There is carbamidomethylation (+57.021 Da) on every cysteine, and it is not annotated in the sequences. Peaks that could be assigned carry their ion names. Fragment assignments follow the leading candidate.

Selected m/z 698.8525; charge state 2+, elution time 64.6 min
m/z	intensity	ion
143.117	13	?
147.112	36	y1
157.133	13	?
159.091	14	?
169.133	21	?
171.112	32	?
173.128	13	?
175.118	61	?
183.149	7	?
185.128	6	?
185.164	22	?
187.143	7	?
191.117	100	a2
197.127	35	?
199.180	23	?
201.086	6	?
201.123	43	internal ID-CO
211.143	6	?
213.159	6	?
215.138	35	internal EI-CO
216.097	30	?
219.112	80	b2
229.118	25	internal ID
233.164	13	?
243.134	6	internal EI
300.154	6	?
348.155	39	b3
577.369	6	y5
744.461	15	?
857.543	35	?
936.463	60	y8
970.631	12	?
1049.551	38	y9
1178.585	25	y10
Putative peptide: AFEIDEDGFLLK
P(correct): 90%
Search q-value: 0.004 | Observed mass: 1395.690 Da | Order not shown by the fragments: A1-F2, D5-D7, G8-L11

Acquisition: Digestion: trypsin. Instrument for these spectra: Q Exactive HF.